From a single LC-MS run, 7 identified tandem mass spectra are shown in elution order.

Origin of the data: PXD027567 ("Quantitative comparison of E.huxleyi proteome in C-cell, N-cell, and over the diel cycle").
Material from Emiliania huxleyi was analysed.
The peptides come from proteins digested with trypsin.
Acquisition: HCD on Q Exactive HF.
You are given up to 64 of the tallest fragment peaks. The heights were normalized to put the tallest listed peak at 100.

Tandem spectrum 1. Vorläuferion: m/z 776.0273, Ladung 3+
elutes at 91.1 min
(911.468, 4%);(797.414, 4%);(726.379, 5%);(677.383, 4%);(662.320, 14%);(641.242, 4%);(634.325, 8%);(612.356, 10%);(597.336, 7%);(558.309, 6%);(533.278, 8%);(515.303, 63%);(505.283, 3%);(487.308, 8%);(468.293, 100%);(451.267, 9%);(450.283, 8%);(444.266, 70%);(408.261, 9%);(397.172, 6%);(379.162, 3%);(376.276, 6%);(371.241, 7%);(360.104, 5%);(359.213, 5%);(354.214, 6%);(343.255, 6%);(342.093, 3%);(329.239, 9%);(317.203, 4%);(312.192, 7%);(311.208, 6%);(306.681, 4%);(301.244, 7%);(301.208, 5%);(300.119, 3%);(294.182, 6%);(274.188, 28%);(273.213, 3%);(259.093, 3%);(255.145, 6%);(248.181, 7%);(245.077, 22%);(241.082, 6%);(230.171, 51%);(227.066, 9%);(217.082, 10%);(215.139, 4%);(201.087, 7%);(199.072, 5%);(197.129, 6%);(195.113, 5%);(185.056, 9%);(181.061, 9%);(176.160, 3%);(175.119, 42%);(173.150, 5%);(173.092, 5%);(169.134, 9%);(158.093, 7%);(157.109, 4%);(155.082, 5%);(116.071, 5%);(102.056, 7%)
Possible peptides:
1. [TMT6plex]-VDAPPSDEDEDEAEEPPVR with an M+1 precursor (99%)
Matched intensity: 78%
Interpreted peaks: Imm-E at 102.056 | y1-H2O at 157.109 | y1-NH3 at 158.093 | internal PV-CO at 169.134 | internal EA-CO at 173.092 | y1 at 175.119 | internal PP at 195.113 | internal PV at 197.129 | internal EA at 201.087 | internal DE-CO at 217.082 | internal DE-H2O at 227.066 | intact tag at 230.171 | internal EE-H2O at 241.082 | internal DE at 245.077 | internal EE at 259.093 | y2 at 274.188 | internal PPV at 294.182 | internal PSD at 300.119 | a1 at 301.244 | b1 at 329.239 | internal DED-H2O at 342.093 | y3-NH3 at 354.214 | internal DED at 360.104 | y3 at 371.241 | internal PPSD at 397.172 | b2 at 444.266 | y4-H2O at 450.283 | y4-NH3 at 451.267 | y4 at 468.293 | a3 at 487.308 | b3 at 515.303 | y5 at 597.336 | b4 at 612.356 | internal PPSDED at 641.242 | y6 at 726.379 | y7 at 797.414 | b7 at 911.468

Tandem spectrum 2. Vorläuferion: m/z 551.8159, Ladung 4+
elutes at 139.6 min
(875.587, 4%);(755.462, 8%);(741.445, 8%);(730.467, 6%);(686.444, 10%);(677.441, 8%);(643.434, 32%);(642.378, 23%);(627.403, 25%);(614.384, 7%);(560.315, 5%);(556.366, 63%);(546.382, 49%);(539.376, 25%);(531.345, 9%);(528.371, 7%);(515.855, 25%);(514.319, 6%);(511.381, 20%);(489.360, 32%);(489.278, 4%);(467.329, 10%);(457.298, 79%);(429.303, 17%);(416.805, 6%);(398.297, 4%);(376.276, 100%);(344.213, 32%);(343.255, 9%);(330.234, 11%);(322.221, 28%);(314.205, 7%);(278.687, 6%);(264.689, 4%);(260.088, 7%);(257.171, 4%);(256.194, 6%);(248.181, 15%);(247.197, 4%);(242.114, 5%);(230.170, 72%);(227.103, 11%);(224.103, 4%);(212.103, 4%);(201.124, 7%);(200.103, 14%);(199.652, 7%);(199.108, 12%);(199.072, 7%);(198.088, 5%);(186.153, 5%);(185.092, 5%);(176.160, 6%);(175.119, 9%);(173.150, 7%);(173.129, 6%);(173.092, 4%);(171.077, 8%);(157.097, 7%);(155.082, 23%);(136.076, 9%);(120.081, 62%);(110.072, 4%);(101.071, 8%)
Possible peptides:
1. [TMT6plex]-NLVAQSDGATSSISPGLK[TMT6plex] with an M+1 precursor (99%)
Matched intensity: 62%
Interpreted peaks: Imm-Q at 101.071 | internal PG at 155.082 | internal SP-CO at 157.097 | internal AT at 173.092 | internal SI-CO at 173.129 | internal SP at 185.092 | internal AQ at 200.103 | internal SI at 201.124 | internal SPG-H2O at 224.103 | intact tag at 230.170 | internal SPG at 242.114 | internal SDG at 260.088 | y4^2 at 322.221 | b1 at 344.213 | y1 at 376.276 | a2 at 429.303 | b2 at 457.298 | y2 at 489.360 | a3 at 528.371 | y3 at 546.382 | b3 at 556.366 | b4 at 627.403 | y4 at 643.434 | y5 at 730.467 | b5 at 755.462

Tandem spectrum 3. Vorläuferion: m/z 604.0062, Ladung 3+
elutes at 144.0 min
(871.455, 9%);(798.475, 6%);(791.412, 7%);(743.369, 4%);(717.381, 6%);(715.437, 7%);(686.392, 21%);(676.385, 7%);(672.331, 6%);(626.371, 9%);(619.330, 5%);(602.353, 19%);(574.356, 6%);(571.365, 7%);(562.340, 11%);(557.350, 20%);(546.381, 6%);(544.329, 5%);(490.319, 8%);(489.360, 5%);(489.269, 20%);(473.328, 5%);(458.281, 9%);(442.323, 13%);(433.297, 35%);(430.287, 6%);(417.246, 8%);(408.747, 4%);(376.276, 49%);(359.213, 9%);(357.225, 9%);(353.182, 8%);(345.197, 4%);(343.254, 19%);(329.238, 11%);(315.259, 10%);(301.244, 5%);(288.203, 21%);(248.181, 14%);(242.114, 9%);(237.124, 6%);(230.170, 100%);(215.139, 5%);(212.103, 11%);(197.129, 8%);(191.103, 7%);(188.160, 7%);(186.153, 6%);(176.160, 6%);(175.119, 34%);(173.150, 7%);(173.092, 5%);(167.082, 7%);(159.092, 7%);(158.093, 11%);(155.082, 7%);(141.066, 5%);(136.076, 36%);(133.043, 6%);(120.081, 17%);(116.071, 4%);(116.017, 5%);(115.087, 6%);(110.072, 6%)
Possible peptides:
1. [TMT6plex]-VC[Carbamidomethyl]LITYGPNEGK[TMT6plex] with an M+1 precursor (99%)
Matched intensity: 42%
Interpreted peaks: Imm-C(cam) at 133.043 | Imm-Y at 136.076 | intact tag at 230.170 | a1 at 301.244 | b1 at 329.238 | y1 at 376.276 | y2 at 433.297 | b2 at 489.269 | y3-H2O at 544.329 | y3 at 562.340 | a3 at 574.356 | b3 at 602.353 | y4 at 676.385 | b4 at 715.437 | b5-H2O at 798.475

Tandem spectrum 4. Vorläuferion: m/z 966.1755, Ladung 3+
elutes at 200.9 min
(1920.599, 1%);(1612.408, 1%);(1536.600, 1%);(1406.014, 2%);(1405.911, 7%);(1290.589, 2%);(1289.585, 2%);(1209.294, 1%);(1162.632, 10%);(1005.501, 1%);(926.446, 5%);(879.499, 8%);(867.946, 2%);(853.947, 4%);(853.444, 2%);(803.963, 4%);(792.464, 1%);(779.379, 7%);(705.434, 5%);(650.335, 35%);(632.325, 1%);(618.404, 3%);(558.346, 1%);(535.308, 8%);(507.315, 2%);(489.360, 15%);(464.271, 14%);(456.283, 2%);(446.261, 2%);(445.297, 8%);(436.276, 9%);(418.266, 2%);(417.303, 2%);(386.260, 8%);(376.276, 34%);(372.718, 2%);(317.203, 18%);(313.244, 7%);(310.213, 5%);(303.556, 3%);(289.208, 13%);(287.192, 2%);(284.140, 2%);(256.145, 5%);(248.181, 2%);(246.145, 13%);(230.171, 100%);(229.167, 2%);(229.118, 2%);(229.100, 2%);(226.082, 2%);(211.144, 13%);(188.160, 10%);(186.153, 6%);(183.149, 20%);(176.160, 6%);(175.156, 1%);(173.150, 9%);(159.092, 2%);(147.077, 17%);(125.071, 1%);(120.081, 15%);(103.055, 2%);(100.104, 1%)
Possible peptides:
1. [TMT6plex]-SFADEFTFDSK[TMT6plex]PWSSSEIK[TMT6plex] with an M+1 precursor (99%)
Matched intensity: 67%
Interpreted peaks: Imm-F at 120.081 | Imm-W at 159.092 | intact tag at 230.171 | internal PW-CO at 256.145 | internal PW at 284.140 | a1 at 289.208 | b1 at 317.203 | y1 at 376.276 | internal SK[TMT6plex]-CO at 417.303 | a2 at 436.276 | internal SK[TMT6plex] at 445.297 | b2-H2O at 446.261 | b2 at 464.271 | y2 at 489.360 | a3 at 507.315 | b3 at 535.308 | y3 at 618.404 | b4-H2O at 632.325 | b4 at 650.335 | y4 at 705.434 | b5 at 779.379 | y5 at 792.464 | y10^2 at 803.963 | y6 at 879.499 | b6 at 926.446 | y8 at 1162.632 | b9 at 1289.585 | b9+i at 1290.589

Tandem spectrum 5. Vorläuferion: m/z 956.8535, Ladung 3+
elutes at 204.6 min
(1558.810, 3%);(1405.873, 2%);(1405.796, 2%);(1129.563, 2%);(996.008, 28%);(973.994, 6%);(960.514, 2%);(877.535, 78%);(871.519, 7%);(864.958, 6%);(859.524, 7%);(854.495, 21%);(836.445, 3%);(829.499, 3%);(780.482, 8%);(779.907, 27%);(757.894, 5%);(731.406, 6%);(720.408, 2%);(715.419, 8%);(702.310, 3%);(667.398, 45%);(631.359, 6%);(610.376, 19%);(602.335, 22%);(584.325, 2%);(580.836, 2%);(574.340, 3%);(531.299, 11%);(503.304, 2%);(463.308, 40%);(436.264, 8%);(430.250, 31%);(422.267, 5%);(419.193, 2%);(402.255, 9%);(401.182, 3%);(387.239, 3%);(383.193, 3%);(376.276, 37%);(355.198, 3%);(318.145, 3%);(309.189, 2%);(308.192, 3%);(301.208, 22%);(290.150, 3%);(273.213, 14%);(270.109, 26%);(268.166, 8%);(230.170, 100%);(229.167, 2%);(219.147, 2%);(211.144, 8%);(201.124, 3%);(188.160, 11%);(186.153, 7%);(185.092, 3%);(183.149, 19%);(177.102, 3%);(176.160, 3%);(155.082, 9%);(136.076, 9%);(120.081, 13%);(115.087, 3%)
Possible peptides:
1. [TMT6plex]-AETALRPGYTPGDLGFDPLGFSK[TMT6plex] with an M+1 precursor (99%)
Matched intensity: 87%
Interpreted peaks: Imm-F at 120.081 | Imm-Y at 136.076 | internal PG at 155.082 | internal PL-CO at 183.149 | internal PL at 211.144 | intact tag at 230.170 | internal PLG at 268.166 | internal PGD at 270.109 | a1 at 273.213 | b1 at 301.208 | internal PGY at 318.145 | y1 at 376.276 | internal PGDL at 383.193 | a2 at 402.255 | internal PGYT at 419.193 | b2 at 430.250 | b6^2 at 436.264 | y2 at 463.308 | a3 at 503.304 | b3 at 531.299 | a4 at 574.340 | b4-H2O at 584.325 | b4 at 602.335 | y3 at 610.376 | y4 at 667.398 | b5 at 715.419 | b13^2 at 779.907 | y5 at 780.482 | b14^2 at 836.445 | b6-NH3 at 854.495 | y6-H2O at 859.524 | b15^2 at 864.958 | b6 at 871.519 | y6 at 877.535 | b17^2 at 996.008 | b13 at 1558.810

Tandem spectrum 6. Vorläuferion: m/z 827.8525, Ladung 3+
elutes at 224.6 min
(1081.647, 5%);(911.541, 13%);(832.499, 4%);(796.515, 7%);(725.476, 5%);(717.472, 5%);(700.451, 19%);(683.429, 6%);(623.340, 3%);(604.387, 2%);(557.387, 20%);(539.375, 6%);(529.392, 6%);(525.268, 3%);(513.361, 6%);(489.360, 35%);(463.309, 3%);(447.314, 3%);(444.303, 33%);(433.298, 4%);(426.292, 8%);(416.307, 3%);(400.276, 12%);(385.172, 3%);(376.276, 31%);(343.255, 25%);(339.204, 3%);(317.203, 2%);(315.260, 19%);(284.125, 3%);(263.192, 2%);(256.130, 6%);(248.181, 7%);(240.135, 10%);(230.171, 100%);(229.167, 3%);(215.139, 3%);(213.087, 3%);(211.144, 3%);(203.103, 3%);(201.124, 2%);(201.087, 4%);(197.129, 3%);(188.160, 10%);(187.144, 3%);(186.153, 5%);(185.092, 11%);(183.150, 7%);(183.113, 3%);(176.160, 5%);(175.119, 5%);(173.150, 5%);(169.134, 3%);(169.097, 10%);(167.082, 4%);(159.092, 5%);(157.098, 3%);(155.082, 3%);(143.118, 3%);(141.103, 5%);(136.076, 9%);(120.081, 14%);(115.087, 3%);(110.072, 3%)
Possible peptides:
1. [TMT6plex]-ITLPAAVADPIK[TMT6plex]DLDLK[TMT6plex] with an M+1 precursor (99%)
Matched intensity: 74%
Interpreted peaks: internal PA-CO at 141.103 | internal PA at 169.097 | internal LP-CO at 183.150 | internal DP-CO at 185.092 | internal TL-CO at 187.144 | internal TL-H2O at 197.129 | internal LP at 211.144 | internal DP at 213.087 | internal TL at 215.139 | intact tag at 230.171 | internal PAA at 240.135 | internal ADP at 284.125 | a1 at 315.260 | internal PAAV at 339.204 | b1 at 343.255 | y1 at 376.276 | a2 at 416.307 | b2-H2O at 426.292 | b2 at 444.303 | y2 at 489.360 | internal PAAVAD at 525.268 | a3 at 529.392 | b3-H2O at 539.375 | b3 at 557.387 | y3 at 604.387 | internal DPIK[TMT6plex] at 683.429 | y8^2 at 700.451 | y4 at 717.472 | b5 at 725.476 | b6 at 796.515 | y5 at 832.499 | internal PIK[TMT6plex]DLD at 911.541 | b9 at 1081.647

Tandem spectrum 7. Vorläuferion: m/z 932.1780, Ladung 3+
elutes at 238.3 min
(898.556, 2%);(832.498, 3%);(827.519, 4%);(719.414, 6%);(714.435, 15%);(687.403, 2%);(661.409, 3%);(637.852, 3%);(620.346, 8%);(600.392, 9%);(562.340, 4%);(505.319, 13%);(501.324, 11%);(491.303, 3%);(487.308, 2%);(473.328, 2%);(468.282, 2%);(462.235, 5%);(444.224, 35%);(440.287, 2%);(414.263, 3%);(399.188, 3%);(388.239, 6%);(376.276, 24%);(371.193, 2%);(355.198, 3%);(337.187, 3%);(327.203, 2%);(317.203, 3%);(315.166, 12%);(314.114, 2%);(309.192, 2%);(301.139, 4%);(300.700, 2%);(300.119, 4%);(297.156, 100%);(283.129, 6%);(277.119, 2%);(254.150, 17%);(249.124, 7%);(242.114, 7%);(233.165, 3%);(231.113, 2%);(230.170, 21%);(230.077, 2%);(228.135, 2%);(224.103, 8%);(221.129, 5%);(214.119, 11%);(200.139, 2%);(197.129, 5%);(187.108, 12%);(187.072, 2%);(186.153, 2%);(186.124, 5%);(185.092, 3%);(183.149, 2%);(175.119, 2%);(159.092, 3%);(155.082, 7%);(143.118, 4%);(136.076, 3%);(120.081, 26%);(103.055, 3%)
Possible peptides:
1. [TMT6plex]-SALVNLADNFEGFPGSLLVDEK[TMT6plex] with an M+1 precursor (99%)
Matched intensity: 37%
Interpreted peaks: Imm-F at 120.081 | internal PGS-H2O at 224.103 | intact tag at 230.170 | internal PGS at 242.114 | b1 at 317.203 | internal LVN at 327.203 | internal PGSL at 355.198 | y1 at 376.276 | b2 at 388.239 | internal LVNL at 440.287 | internal PGSLL at 468.282 | a3 at 473.328 | y2-H2O at 487.308 | b3 at 501.324 | y2 at 505.319 | b4 at 600.392 | y3 at 620.346 | b5 at 714.435 | y4 at 719.414 | b6 at 827.519 | y5 at 832.498 | b7 at 898.556